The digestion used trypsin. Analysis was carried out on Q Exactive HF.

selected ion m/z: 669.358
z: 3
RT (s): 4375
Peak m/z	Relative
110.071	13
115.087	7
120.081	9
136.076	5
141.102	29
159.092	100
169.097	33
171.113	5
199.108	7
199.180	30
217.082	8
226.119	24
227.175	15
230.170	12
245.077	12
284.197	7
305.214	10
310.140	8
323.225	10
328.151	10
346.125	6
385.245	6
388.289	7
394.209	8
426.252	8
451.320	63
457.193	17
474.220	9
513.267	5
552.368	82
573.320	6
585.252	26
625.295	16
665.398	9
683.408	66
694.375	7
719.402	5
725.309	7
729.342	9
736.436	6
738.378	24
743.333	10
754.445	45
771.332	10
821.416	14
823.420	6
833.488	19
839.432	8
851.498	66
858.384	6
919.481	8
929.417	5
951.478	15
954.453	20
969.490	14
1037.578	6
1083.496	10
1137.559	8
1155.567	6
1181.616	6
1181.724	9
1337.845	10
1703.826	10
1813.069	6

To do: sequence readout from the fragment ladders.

Precursor m/z = 669.358, charge = 3+, neutral mass = 2005.052 Da.

Reading the y ions from the C-terminus, with water plus a proton (19.018) as the start:
y1 451.320: +432.302 = K(+304.21)
y2 552.368: +101.048 = T
y3 683.408: +131.040 = M
y4 754.445: +71.037 = A
y5 851.498: +97.053 = P
y6 1037.578: +186.080 = W
Going from the last y ion to the whole peptide (MH+): 968.48 = residues left unassigned

b series, reading in from the N-terminus, initial value a proton (1.007):
b2 227.175: +226.168 = a mass that would fit L/I + L/I
b3 284.197: +57.022 = G
b4 385.245: +101.048 = T
b(n) 969.490: +584.245 = residues left unassigned
b(n) 1155.567: +186.077 = W

That gives <226.168>GT<584.245>WPAMTK[TMTpro]; these steps do not settle the rest.

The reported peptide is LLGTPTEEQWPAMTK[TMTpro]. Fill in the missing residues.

226.168 = LL (calculated 226.168)
584.245 = PTEEQ (calculated 584.244)
Peptide mass: 2005.052 Da (calculated).

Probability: 99%
Fragment ions: imm. W (159.09), y2 (552.37), y3 (683.41), y5 (851.50), y1 (451.32), y4 (754.45), int(PA) (169.10), a2 (199.18), int(PA-CO) (141.10), int(PTEEQ) (585.25), y5-H2O (833.49), int(PTEE) (457.19), b2 (227.18), b9-H2O (951.48), b9 (969.49), tag ion (305.21), int(PTEEQW) (771.33), int(PTE) (328.15), y3-H2O (665.40), y5^2+ (426.25), int(PTE-H2O) (310.14), b10-H2O (1137.56), b7-H2O (694.38), int(TP) (199.11), b3 (284.20), y6 (1037.58), b10 (1155.57), y4-H2O (736.44), b8-H2O (823.42), b4 (385.25), int(LG) (171.11)